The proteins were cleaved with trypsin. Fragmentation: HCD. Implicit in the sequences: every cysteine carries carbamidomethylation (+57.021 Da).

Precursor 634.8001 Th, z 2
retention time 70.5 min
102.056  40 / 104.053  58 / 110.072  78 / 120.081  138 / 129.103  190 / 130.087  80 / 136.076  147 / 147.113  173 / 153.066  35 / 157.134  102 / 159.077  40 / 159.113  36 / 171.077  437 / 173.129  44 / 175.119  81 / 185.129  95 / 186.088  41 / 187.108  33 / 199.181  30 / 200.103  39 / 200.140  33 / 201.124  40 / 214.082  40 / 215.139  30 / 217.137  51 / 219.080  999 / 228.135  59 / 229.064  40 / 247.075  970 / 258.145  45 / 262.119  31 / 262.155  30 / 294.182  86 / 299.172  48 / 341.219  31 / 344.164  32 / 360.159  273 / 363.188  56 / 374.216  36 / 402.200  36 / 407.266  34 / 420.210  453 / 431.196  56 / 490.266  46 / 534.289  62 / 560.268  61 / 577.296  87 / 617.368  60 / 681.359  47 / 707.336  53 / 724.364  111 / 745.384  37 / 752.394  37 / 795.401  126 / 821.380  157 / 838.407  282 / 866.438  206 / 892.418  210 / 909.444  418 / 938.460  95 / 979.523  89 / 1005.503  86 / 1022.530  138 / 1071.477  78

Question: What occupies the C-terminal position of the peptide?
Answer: Lysine, written K.

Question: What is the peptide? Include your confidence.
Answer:
  DMLANFR[+0.9840]GSEK (prob. 99%)

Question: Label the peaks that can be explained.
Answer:
102.056  immonium E
104.053  immonium M
120.081  immonium F
129.103  y1-H2O
130.087  y1-NH3
147.113  y1
157.134  int(LA-CO)
185.129  int(LA)
186.088  int(AN)
219.080  a2
229.064  b2-H2O
247.075  b2
258.145  y2-H2O
262.119  int(NF)
299.172  int(LAN)
360.159  b3
363.188  y3
402.200  y4-H2O
420.210  y4
431.196  b4
560.268  y5-NH3
577.296  y5
707.336  y6-NH3
724.364  y6
821.380  y7-NH3
838.407  y7
892.418  y8-NH3
909.444  y8
1005.503  y9-NH3
1022.530  y9

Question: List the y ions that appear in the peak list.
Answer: y1, y3, y4, y5, y6, y7, y8 and y9.

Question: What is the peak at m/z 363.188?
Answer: The ion at m/z 363.188 is y3, corresponding to the last 3 residues (SEK), charge 1+.

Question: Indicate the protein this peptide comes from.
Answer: Desmoplakin (DSP, P15924), residues 728 to 738.

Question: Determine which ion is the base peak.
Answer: The ion a2 accounts for m/z 219.080: the first 2 residues (DM), charge 1+, minus CO.